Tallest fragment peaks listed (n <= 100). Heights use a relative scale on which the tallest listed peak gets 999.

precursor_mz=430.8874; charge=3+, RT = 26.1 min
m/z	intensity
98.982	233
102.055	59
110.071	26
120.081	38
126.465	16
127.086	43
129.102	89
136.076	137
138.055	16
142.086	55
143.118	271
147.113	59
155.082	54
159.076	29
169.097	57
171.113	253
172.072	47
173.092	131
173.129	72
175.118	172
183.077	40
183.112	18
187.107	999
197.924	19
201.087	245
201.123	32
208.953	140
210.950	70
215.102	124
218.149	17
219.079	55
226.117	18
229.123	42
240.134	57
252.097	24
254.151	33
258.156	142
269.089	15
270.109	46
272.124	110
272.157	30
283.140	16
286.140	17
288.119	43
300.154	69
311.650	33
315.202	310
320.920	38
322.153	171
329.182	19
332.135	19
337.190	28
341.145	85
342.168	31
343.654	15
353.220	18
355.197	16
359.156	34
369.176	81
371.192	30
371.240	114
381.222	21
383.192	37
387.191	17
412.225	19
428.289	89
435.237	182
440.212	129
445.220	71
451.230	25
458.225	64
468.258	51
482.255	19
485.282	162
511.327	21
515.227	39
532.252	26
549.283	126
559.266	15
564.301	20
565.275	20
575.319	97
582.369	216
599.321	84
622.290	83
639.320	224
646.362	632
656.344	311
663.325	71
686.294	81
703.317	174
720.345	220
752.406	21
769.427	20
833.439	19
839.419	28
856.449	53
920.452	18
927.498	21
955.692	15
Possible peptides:
  VAEASLGNNLM(+15.99)R	99%
Modified residues: oxidation on M11; Formula: C52H91N17O19S; Monoisotopic mass: 1289.6398 Da; Precursor error: +0.5 ppm; Bonds covered: 10 of 11; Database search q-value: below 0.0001; Protein match: Vesicular-fusion protein SEC17 (SMACR_02395, A0A8S8ZJ07); Protein's organism: Sordaria macrospora
Peak identities:
m/z 175.118: y1
m/z 322.153: y2
m/z 435.237: y3
m/z 549.283: y4
m/z 663.325: y5
m/z 720.345: y6
m/z 833.439: y7
m/z 920.452: y8
m/z 171.113: b2
m/z 300.154: b3
m/z 371.192: b4
m/z 458.225: b5
m/z 258.156: y2-CH4SO
m/z 371.240: y3-CH4SO
m/z 485.282: y4-CH4SO
m/z 532.252: y4-NH3
m/z 599.321: y5-CH4SO
m/z 656.344: y6-CH4SO
m/z 703.317: y6-NH3
m/z 769.427: y7-CH4SO
m/z 927.498: y9-CH4SO
m/z 440.212: b5-H2O
m/z 143.118: a2
m/z 272.157: a3
m/z 270.109: internal-EAS-H2O
m/z 272.124: internal-AEA
m/z 288.119: internal-EAS
m/z 329.182: internal-ASLG
m/z 359.156: internal-AEAS
m/z 102.055: Imm-E
Apparently also in the isolation window: DVAM(+15.99)LPAK [z=2] - y1 147.113, b2 215.102, y2 218.149, b3 286.140, y3 315.202, y4 428.289, y5 575.319, y6 646.362

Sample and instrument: Species of origin: Sordaria macrospora. Conditions of this sample: strain: R19027 (wild type); genotype: wild type; genome: PRJNA391581; material: mycelium; time: 7 days; medium: BMM liquid medium; method: trypsin digestion, pH 8. Enzyme used for proteolysis: trypsin.